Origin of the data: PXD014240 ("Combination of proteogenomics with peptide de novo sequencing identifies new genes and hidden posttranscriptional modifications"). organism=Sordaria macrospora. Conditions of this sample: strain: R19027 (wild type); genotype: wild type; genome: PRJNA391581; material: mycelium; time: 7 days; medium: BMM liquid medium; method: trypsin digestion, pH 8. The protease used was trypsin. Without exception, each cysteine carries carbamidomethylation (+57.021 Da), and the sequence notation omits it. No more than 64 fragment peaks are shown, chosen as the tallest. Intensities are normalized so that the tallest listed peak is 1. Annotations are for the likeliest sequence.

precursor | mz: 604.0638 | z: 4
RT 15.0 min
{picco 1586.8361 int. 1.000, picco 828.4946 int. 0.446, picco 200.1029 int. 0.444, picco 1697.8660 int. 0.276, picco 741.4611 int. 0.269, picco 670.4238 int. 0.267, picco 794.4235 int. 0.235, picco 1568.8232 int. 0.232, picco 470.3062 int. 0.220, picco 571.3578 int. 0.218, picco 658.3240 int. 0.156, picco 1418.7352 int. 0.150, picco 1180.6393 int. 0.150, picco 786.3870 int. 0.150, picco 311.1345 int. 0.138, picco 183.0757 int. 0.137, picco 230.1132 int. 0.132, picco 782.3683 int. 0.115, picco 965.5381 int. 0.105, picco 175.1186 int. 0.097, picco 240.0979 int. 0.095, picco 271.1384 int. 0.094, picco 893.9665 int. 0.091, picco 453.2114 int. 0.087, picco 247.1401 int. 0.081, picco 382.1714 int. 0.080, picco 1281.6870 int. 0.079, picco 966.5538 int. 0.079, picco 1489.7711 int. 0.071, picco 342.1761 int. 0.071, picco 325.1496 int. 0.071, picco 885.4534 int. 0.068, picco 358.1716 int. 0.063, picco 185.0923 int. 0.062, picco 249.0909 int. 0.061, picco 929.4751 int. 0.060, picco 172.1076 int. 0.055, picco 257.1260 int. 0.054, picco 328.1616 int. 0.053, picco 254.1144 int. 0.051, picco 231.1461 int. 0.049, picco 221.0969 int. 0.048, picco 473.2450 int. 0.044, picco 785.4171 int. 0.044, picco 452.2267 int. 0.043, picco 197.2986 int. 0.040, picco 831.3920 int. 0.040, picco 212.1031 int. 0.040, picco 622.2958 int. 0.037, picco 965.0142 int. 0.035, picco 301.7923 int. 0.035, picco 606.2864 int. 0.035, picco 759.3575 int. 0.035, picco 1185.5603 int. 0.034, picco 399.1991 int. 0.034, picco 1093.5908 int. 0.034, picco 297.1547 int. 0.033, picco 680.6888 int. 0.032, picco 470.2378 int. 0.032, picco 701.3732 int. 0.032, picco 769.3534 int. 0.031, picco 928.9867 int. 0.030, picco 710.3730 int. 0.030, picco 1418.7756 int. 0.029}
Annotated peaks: y1 +R = 175.1186, y4 +PVV = 470.3062, y5 +T = 571.3578, y6 +V = 670.4238, y7 +A = 741.4611, y8 +S = 828.4946, y11 +SQH = 1180.6393, y12 +T = 1281.6870, y13 +H = 1418.7352, y14 +A = 1489.7711, y15 +P = 1586.8361, y18(2+) +AAQ = 928.9867, b3 +SAA = 230.1132, b4 +Q = 358.1716, y15-H2O = 1568.8232, y15-NH3(2+) = 785.4171, y16-NH3 = 1697.8660, b3-H2O = 212.1031, int. AQ-CO = 172.1076, int. AQ = 200.1029, int. QQ = 257.1260, int. AAQ = 271.1384, int. AQP = 297.1547, int. AQQ = 328.1616, int. QAAA = 342.1761, int. AAQQ = 399.1991, int. PAHTSQ = 622.2958
Suggested sequence: SAAQQAAAQPAHTSQHSAVTPVVR (99%)
Modified residues: none | Monoisotopic mass: 2412.2258 Da | Precursor error: +0.1 ppm | Explained intensity: 64% | Bond coverage: 14 of 23 | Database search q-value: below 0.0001 | Taxon: Sordaria macrospora | Observed mass: 2412.226 Da
Likely interfering peptide: M[Oxidation]TPSGHNWVQGQGSGPR [z=3] - b2 = 249.0909, y5 = 473.2450, y7 = 658.3240, y8 = 786.3870, y9 = 885.4534